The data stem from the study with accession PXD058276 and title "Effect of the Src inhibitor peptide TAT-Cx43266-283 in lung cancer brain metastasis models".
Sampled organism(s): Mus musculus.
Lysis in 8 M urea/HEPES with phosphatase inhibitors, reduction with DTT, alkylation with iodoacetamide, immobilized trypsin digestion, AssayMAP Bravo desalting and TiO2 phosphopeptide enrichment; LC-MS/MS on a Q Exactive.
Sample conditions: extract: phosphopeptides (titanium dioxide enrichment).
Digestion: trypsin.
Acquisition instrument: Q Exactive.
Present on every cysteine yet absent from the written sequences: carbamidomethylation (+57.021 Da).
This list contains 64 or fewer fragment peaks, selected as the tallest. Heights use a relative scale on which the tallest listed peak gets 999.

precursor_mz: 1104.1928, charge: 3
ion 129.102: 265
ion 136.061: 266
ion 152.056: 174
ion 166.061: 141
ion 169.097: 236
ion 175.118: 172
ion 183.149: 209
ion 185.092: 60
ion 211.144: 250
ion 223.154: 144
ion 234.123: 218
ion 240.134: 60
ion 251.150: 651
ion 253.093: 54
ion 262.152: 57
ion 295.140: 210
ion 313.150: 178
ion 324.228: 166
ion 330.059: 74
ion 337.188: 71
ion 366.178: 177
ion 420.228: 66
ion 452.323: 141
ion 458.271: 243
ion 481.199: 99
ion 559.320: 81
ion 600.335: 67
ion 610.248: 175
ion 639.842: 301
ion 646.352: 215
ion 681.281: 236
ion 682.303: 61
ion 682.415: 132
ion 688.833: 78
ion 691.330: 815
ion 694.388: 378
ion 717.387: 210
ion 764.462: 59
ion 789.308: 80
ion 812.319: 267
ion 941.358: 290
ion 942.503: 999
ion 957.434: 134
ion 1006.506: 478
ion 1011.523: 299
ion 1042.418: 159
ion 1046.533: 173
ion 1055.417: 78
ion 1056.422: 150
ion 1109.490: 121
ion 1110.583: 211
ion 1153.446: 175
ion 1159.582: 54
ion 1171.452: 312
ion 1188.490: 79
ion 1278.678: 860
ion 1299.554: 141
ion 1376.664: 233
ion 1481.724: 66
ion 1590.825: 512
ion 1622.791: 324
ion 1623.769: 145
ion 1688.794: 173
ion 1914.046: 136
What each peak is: 175.118 y1 | 262.152 y2 | 458.271 y4 | 559.320 y5 | 646.352 y6 | 717.387 y7 | 942.503 y9 | 1109.490 y10 | 1376.664 y13 | 688.833 y13(2+) | 1688.794 y16 | 1006.506 y19(2+) | 251.150 b2 | 366.178 b3 | 481.199 b4 | 610.248 b5 | 681.281 b6 | 812.319 b7 | 941.358 b8 | 1042.418 b9 | 1171.452 b10 | 1299.554 b11 | 1622.791 b14 | 1011.523 y10-98 | 1110.583 y11-98 | 1278.678 y13-98 | 639.842 y13-98(2+) | 1590.825 y16-98 | 1914.046 y19-98 | 1481.724 y28-98(2+) | 1153.446 b10-18 | 223.154 a2 | 169.097 internal PA | 183.149 internal PL-28 | 185.092 internal PS | 211.144 internal PL | 253.093 internal HD | 295.140 internal PSQ-18 | 313.150 internal PSQ | 324.228 internal PLL | 452.323 internal KPLL
Best hit: LHDDEAMETEKPLLPSQPAVS[Phospho]PQASTPVSR - very high, 99%
Modified residues: phosphorylation on S21 | Mass error: -0.7 ppm | Share of listed intensity explained: 73% | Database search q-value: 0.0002